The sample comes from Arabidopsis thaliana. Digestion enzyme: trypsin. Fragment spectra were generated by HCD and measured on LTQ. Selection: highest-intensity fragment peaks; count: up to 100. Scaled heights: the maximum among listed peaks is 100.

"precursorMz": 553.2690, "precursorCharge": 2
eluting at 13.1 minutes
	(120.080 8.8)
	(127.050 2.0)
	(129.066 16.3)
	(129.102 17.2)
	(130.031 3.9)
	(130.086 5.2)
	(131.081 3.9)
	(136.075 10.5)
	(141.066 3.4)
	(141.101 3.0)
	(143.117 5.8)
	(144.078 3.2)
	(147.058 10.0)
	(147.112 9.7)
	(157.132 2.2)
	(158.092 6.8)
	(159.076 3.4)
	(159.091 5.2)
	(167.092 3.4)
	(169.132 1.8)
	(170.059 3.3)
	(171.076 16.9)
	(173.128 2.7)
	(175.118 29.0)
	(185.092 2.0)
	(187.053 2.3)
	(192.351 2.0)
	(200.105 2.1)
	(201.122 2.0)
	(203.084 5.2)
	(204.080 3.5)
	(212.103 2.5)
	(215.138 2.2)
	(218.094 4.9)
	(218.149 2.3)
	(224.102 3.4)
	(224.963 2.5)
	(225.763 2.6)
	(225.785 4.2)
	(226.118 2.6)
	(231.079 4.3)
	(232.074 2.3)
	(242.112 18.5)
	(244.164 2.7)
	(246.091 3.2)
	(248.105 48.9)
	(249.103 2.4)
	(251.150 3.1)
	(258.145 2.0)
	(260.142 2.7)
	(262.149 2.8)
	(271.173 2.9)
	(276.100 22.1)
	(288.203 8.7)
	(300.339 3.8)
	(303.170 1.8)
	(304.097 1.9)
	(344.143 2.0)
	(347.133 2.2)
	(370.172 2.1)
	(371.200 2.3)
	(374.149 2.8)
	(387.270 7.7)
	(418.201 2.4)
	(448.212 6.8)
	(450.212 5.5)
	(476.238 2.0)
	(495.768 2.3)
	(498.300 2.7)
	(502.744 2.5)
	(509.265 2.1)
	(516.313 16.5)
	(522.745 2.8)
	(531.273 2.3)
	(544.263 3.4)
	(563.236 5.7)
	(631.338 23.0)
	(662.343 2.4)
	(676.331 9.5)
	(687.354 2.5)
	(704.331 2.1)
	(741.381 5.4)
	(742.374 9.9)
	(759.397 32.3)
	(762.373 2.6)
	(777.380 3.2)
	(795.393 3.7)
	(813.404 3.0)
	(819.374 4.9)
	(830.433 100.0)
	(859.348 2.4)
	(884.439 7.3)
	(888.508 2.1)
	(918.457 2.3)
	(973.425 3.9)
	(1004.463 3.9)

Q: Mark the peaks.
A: y1+ +R at 175.118; y2+ +L at 288.203; y3+ +V at 387.270; y4+ +E at 516.313; y5+ +D at 631.338; y6+ +Q at 759.397; y7+ +A at 830.433; y8++ +C(pam) at 502.744; b2+ +TC(pam) at 276.100; b3+ +A at 347.133; y1-NH3+ at 158.092; y2-NH3+ at 271.173; y4-H2O+ at 498.300; y6-H2O+ at 741.381; y6-NH3+ at 742.374; y6-H2O++ at 371.200; y7-NH3+ at 813.404; a2+ at 248.105; precursor-H2O++ at 544.263; C(pam)A-CO internal at 218.094; C(pam)A internal at 246.091; DEV internal at 344.143; C(pam)AQ internal at 374.149

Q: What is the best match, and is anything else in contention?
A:
* TC(pam)AQDEVLR, strong

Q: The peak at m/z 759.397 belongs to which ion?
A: That's y6+ at m/z 759.397, in other words the last 6 residues (QDEVLR), charge 1+.

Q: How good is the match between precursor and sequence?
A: The expected m/z is 553.2690, making the error +0.1 ppm.

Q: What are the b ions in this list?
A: b2 and b3.